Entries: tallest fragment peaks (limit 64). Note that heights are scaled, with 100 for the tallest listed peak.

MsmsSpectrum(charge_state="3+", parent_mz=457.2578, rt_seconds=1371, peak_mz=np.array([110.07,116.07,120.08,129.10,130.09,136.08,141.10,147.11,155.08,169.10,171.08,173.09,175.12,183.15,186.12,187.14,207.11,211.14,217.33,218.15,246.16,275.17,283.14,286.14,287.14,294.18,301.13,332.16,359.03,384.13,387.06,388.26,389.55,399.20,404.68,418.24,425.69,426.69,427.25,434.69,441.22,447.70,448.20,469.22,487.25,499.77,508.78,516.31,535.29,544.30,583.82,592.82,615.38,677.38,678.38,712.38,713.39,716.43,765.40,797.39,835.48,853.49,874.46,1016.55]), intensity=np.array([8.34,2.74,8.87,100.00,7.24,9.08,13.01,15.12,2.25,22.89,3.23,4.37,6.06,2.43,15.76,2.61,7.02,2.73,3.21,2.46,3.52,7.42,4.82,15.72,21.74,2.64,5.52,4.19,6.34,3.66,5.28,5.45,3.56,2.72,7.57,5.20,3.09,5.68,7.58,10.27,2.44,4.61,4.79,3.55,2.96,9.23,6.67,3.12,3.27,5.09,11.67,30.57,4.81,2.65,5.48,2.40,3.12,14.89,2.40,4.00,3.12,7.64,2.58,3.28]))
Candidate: GKPAYHTVQIGAK
Estimated confidence: confident, 99%
Theoretical neutral mass: 1368.7514 Da; Explained intensity: 63%; Cleavages seen: 11 of 12; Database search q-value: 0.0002; Protein match: Large ribosomal subunit protein uL3m (A0A0F7SW86); Organism: Phaffia rhodozyma
Peak labels:
129.10: y(1)-18
592.82: y(11)^2
169.10: b(2)-17
186.12: b(2)
147.11: y(1)
716.43: y(7)
583.82: y(11)-18^2
499.77: y(9)-18^2
136.08: immonium Y
110.07: immonium H
853.49: y(8)
427.25: y(8)^2
275.17: y(3)
130.09: y(1)-17
508.78: y(9)^2
301.13: internal-YH
388.26: y(4)
418.24: y(8)-18^2
544.30: y(10)^2
615.38: y(6)
332.16: internal-PAY
469.22: internal-PAYH
1016.55: y(9)
535.29: y(10)-18^2
835.48: y(8)-18
516.31: y(5)
218.15: y(2)

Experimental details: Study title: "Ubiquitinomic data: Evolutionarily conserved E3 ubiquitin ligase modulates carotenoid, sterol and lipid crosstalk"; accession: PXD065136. Derived from Phaffia rhodozyma. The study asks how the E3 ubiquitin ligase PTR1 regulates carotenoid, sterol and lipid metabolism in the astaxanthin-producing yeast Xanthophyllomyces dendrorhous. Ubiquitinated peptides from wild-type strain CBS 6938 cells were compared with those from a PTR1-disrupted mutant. Sample conditions: strain: CBS 6938; genotype: wild type; material: cells; time: 12 h culture; extract: K-ε-GG ubiquitin remnant peptide enrichment. Peptides were generated by digestion with trypsin. Which instrument and fragmentation? Q Exactive HF-X and HCD.